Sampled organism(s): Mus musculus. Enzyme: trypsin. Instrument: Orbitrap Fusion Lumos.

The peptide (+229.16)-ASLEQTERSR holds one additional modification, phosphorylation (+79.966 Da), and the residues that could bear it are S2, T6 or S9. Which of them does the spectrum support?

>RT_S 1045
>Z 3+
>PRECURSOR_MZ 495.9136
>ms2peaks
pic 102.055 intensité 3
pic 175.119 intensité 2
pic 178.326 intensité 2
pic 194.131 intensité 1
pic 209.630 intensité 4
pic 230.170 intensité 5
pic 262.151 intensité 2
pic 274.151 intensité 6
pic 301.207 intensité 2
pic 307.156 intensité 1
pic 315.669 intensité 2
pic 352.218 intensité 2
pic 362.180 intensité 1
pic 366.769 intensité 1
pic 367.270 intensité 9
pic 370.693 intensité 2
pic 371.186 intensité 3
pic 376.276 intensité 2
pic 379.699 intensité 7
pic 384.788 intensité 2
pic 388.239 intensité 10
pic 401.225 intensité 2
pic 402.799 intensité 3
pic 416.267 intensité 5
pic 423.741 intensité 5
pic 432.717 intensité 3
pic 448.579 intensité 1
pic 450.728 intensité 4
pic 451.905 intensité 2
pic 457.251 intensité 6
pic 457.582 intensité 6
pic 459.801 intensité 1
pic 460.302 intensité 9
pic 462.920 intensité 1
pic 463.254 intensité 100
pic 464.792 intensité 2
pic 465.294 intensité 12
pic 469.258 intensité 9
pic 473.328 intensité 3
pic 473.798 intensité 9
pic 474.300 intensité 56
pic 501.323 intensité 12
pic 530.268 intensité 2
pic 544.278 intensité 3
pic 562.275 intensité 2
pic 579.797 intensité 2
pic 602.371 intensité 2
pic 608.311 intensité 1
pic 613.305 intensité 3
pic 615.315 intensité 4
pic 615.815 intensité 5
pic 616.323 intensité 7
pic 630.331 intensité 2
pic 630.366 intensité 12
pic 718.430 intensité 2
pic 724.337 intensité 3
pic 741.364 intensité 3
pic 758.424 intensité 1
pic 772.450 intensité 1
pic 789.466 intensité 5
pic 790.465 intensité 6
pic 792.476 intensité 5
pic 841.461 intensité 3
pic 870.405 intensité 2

y3²⁺ at 209.630, y2 at 262.151 and y4²⁺ at 274.151 will fit T6 but will not fit S9. The fragment evidence, b2 at 388.239, b3 at 501.323 and b4 at 630.366, agrees with T6 but not with S2. Site assignment: T6 ((+229.16)-ASLEQT(+79.97)ERSR).

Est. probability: 99%
Peak identities: 175.119 -> y1 +R, 262.151 -> y2 +S, 209.630 -> y3²⁺ +R, 274.151 -> y4²⁺ +E, 301.207 -> b1 +(+229.16)-A, 388.239 -> b2 +S, 501.323 -> b3 +L, 630.366 -> b4 +E, 758.424 -> b5 +Q, 401.225 -> y3-NH3, 530.268 -> y4-NH3, 630.331 -> y5-H3PO4, 315.669 -> y5-H3PO4²⁺, 379.699 -> y6-H3PO4²⁺, 544.278 -> y9-H3PO4²⁺, 841.461 -> b6-H3PO4, 473.328 -> a3, 602.371 -> a4, 463.254 -> precursor-H3PO4³⁺, 102.055 -> E immonium, 230.170 -> intact tag